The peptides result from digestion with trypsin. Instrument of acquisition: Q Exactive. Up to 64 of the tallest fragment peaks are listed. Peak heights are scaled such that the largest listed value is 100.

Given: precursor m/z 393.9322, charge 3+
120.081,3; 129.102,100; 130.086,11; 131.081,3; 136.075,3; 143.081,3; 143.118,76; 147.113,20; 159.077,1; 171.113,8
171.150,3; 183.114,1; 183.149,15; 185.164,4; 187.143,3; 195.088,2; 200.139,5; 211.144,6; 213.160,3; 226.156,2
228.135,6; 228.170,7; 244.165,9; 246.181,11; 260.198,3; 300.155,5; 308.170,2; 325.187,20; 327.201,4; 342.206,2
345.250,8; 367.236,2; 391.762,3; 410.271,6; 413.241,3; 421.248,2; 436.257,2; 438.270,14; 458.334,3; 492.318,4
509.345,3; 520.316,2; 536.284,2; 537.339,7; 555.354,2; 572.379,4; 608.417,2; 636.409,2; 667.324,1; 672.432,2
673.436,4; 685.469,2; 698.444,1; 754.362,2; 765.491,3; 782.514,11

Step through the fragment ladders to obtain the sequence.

The precursor is at m/z 393.9322, its charge is 3+, and its neutral mass is 1178.775 Da.

y-ion ladder, read starting at the C-terminus, from H2O plus a proton (19.018):
y1 147.113: +128.095 = K
y2 246.181: +99.068 = V
y3 345.250: +99.069 = V
y4 458.334: +113.084 = L/I
y5 572.379: +114.045 = N
y6 685.469: +113.090 = L/I
y7 782.514: +97.045 = P
Going from the last y ion to the whole peptide (MH+): 397.27 = unidentified residues

Here is the b series, read from the N-terminus and starting from a proton (1.007):
b2 171.113: +170.106 = a gap that fits A + V, or G + L/I (order open)
b? 608.417: +437.304 = unidentified residues

Between the cleavages of b 171.113 and y 782.514, by the precursor mass: 227.16 = a gap that fits K + V (order open)

Reading, N- to C-terminus: <gap 170.106><gap 227.16>PLNLVVK (unresolved stretches are given as masses). L is written for L/I.

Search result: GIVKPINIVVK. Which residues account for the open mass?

170.106: GI, 170.106 by calculation
227.16: VK, 227.163 by calculation
Total: 1178.775 Da calculated, 1178.775 Da from the precursor.

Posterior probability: 0.99
Fragment matches: 147.113 y(1), 246.181 y(2), 345.250 y(3), 458.334 y(4), 572.379 y(5), 685.469 y(6), 782.514 y(7), 391.762 y(7)++, 171.113 b(2), 608.417 b(6), 129.102 y(1)-H2O, 130.086 y(1)-NH3, 228.170 y(2)-H2O, 555.354 y(5)-NH3, 765.491 y(7)-NH3, 143.118 a(2), 325.187 int. PIN, 327.201 int. NIV, 438.270 int. PINI, 537.339 int. PINIV, 636.409 int. PINIVV